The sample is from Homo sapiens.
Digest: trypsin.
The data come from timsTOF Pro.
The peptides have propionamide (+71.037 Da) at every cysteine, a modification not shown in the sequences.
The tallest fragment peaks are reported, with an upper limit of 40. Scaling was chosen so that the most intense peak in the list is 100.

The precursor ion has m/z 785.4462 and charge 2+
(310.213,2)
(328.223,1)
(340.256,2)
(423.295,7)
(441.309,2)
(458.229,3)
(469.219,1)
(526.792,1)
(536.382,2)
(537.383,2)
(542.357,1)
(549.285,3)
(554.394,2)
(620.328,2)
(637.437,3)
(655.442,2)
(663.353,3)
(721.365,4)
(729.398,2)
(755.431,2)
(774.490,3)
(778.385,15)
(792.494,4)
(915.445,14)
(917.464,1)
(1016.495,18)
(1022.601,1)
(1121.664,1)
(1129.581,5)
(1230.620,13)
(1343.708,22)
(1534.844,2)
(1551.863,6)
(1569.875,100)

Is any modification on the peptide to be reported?
No.

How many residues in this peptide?
Peptide length = 14 residues.

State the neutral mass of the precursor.
1568.878 Da, which is the difference m/z − 1.00728 multiplied by 2.

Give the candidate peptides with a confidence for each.
LILTLTHGTAVCTR
Estimated confidence: 0.99
Runners-up: none close

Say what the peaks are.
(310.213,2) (internal ILT-H2O)
(328.223,1) (internal ILT)
(340.256,2) (b3)
(423.295,7) (b4-H2O)
(441.309,2) (b4)
(458.229,3) (y8^2)
(469.219,1) (n/a)
(526.792,1) (n/a)
(536.382,2) (b5-H2O)
(537.383,2) (n/a)
(542.357,1) (n/a)
(549.285,3) (y4)
(554.394,2) (b5)
(620.328,2) (y5)
(637.437,3) (b6-H2O)
(655.442,2) (b6)
(663.353,3) (y12-H2O^2)
(721.365,4) (y6)
(729.398,2) (n/a)
(755.431,2) (n/a)
(774.490,3) (b7-H2O)
(778.385,15) (y7)
(792.494,4) (b7)
(915.445,14) (y8)
(917.464,1) (n/a)
(1016.495,18) (y9)
(1022.601,1) (n/a)
(1121.664,1) (n/a)
(1129.581,5) (y10)
(1230.620,13) (y11)
(1343.708,22) (y12)
(1534.844,2) (n/a)
(1551.863,6) (n/a)
(1569.875,100) (parent)

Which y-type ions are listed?
y4, y5, y6, y7, y8, y9, y10, y11 and y12.

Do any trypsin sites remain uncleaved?
Zero missed sites.

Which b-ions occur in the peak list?
b3, b4, b5, b6 and b7.

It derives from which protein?
Fatty acid-binding protein, heart (FABP3, P05413), residues 114 to 127.